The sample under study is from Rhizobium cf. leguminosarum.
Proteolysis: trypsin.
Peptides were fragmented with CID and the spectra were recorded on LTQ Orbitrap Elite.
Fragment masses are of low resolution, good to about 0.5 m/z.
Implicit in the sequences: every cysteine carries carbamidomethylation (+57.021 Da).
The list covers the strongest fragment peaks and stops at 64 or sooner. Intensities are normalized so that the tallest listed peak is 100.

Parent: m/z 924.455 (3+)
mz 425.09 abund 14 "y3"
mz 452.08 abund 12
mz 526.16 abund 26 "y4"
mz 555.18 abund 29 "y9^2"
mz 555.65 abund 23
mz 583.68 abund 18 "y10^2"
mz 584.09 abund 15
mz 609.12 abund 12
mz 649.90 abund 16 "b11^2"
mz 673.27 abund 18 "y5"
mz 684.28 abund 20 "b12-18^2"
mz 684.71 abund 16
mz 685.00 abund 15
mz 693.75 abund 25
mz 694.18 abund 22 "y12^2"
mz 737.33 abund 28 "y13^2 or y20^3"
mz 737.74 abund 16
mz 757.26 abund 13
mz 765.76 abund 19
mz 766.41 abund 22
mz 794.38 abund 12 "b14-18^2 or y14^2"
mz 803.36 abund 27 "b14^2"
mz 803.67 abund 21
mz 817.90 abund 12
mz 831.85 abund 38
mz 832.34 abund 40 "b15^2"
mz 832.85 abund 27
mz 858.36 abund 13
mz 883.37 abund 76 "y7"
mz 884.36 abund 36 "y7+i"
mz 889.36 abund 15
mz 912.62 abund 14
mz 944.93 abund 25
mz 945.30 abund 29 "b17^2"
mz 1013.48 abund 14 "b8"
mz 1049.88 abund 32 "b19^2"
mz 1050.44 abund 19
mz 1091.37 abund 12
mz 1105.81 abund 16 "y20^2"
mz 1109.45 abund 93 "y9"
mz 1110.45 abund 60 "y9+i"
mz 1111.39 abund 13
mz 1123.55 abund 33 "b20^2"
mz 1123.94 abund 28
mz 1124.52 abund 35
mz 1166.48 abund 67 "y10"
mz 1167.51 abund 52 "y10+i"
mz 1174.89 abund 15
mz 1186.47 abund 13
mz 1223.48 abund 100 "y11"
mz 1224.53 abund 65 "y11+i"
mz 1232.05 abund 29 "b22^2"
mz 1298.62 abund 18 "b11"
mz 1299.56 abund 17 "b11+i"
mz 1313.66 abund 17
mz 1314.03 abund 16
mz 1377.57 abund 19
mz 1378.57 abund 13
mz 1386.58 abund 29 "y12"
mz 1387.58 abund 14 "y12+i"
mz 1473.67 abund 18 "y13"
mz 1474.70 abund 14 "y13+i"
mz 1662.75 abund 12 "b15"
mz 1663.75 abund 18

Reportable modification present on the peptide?
Nope.

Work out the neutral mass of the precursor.
Taking the proton mass 1.00728 off the m/z and then multiplying by 3 gives 2770.343 Da.

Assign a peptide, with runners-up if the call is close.
#1 DPYWKPLIDGISYGGPEPLFTDYK [confident]